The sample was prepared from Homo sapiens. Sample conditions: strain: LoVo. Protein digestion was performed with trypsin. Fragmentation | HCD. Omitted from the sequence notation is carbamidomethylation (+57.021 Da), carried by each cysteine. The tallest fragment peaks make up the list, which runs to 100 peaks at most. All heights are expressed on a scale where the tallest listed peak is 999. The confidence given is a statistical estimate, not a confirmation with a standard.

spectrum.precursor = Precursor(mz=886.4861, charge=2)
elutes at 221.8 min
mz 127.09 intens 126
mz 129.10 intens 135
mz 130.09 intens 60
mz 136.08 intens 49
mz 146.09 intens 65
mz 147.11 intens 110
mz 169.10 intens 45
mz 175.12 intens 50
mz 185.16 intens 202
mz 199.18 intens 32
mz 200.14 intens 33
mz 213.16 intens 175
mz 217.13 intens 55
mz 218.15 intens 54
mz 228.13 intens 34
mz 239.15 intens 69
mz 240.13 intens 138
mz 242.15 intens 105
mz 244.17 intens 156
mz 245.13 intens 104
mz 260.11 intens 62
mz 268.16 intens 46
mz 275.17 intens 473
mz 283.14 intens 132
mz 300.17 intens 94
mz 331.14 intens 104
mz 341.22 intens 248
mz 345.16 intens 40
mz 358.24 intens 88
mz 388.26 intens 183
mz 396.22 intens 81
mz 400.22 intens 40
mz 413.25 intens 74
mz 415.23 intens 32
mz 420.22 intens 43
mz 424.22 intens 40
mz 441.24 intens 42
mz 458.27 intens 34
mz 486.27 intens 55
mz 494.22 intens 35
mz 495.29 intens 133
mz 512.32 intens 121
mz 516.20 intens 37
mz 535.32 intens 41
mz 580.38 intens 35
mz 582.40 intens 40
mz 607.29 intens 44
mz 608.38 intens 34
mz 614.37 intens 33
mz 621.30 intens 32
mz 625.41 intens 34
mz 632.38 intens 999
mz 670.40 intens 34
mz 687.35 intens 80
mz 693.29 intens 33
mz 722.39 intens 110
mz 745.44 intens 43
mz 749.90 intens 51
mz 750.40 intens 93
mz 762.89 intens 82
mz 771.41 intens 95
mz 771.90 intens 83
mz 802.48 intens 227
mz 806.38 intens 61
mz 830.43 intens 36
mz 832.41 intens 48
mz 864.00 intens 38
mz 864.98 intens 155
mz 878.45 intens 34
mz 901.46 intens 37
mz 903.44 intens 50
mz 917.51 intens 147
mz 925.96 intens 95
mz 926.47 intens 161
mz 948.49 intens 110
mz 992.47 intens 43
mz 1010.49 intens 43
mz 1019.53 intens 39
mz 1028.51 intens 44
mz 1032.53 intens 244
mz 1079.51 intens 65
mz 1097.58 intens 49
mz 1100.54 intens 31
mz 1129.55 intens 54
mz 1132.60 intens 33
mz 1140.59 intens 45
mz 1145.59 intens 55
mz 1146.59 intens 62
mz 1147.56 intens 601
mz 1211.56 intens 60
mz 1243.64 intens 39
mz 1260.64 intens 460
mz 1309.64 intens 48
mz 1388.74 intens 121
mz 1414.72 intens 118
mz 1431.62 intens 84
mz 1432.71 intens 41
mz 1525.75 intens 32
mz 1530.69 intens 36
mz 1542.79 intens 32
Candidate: VLQK[+43.0058]LDDDGLPFIGAK
Posterior probability: 0.70
Lower-ranked matches: [+43.0058]-VLQKLDDDGLPFIGAK (prob. 0.30)
The peaks do not settle the modification site.
Protein match: DNA-directed RNA polymerase I subunit RPA2 (POLR1B, Q9H9Y6); Residues: 803-818; Species: Homo sapiens
Peak identities (best match):
y1 147.11
y2 218.15
y3 275.17
y4 388.26
y5 535.32
y6 632.38
y8 802.48
y9 917.51
y10 1032.53
y11 1147.56
y12 1260.64
b2 213.16
b3 341.22
b4 512.32
b5 625.41
b10 1140.59
y1-H2O 129.10
y1-NH3 130.09
y2-H2O 200.14
y11-H2O 1129.55
y13-NH3 1414.72
y14-NH3 1542.79
y14-H2O++ 771.41
y14-NH3++ 771.90
b4-NH3 495.29
b5-NH3 608.38
a2 185.16
int. PF-CO 217.13
int. LQ 242.15
int. PF 245.13
int. GLP 268.16
int. QK[+43.0058] 300.17
int. LQK[+43.0058] 413.25
int. GLPF 415.23
int. PFIGA 486.27